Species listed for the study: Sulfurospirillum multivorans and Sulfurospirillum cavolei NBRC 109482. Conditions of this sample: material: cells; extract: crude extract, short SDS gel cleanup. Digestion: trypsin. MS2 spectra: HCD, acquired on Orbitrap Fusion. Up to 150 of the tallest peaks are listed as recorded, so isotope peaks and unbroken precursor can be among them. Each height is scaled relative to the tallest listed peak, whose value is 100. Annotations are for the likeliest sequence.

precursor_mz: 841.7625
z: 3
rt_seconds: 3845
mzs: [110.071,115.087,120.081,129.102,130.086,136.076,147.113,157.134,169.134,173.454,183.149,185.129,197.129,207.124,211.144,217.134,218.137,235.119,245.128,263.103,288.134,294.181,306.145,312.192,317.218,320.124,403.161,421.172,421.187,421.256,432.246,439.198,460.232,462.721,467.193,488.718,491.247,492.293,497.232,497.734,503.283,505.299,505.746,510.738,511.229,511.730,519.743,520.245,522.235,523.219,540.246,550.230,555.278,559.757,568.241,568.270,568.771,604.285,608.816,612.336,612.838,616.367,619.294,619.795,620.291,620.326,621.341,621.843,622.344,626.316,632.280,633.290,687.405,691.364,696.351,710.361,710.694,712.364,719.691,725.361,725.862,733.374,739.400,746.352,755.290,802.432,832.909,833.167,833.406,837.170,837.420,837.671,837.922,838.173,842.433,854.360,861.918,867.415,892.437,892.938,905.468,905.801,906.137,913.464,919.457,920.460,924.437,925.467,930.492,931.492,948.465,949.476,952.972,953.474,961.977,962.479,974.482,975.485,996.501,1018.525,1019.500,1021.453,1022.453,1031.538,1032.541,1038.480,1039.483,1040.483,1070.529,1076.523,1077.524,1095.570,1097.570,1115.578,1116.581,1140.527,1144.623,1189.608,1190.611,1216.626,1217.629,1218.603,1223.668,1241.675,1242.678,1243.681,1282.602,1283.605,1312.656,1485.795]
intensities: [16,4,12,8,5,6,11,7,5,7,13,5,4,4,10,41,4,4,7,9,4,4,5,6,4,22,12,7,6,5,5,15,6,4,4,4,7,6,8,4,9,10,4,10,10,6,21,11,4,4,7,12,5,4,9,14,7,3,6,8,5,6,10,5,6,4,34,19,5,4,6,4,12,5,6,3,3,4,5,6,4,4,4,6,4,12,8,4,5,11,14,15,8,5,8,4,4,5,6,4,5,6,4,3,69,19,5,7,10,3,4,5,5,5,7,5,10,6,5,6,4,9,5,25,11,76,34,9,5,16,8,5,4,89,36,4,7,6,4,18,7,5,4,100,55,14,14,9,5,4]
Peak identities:
y1+ +K	147.113
y3+ +AV	317.218
y4+ +D	432.246
y5+ +A	503.283
y6+ +L	616.367
y7+ +A	687.405
y8+ +D	802.432
y9+ +Q	930.492
y10+ +T	1031.538
y11+ +L	1144.623
y12+ +P	1241.675
y12++	621.341
y14+ +PF	1485.795
b2+ +AI	185.129
b4+ +VH	421.256
b5+ +A	492.293
b7+ +GM[Oxidation]	696.351
b9+ +GN	867.415
b10+ +G	924.437
b10++	462.721
b11+ +N	1038.480
b11++	519.743
b12++ +P	568.270
b13+ +F	1282.602
y1-H2O+	129.102
y1-NH3+	130.086
y9-NH3+	913.464
y12-H2O+	1223.668
y12-H2O++	612.336
y18-H2O++	905.468
b11-CH4SO+	974.482
b11-NH3+	1021.453
b11-H2O++	510.738
b11-NH3++	511.229
b12-NH3++	559.757
b13-CH4SO+	1218.603
a2+	157.134
internal PL-CO	183.149
internal PL	211.144
internal PF-CO	217.134
internal PF	245.128
internal PLT-H2O	294.181
internal PLT	312.192
internal PLTQD	555.278
internal PLTQDA	626.316
imm. H	110.071
imm. F	120.081
internal PF-CO isotope	218.137
b11-NH3++ isotope	511.730
b11++ isotope	520.245
b12++ isotope	568.771
y12-H2O++ isotope	612.838
y12++ isotope	621.843
y12++ 2nd isotope	622.344
y9+ isotope	931.492
b11-CH4SO+ isotope	975.485
b11-NH3+ isotope	1022.453
y10+ isotope	1032.541
b11+ isotope	1039.483
b11+ 2nd isotope	1040.483
y12+ isotope	1242.678
y12+ 2nd isotope	1243.681
b13+ isotope	1283.605
Top candidate: AIVHAGM[Oxidation]GNGNPFPLTQDALADAVK
Posterior probability: 0.99
Elemental formula: C110H175N31O35S | Bond coverage: 19 of 24 | Source protein: L-asparagine amidohydrolase (ansA, A0AA86AQI4) | Neutral mass: 2522.266 Da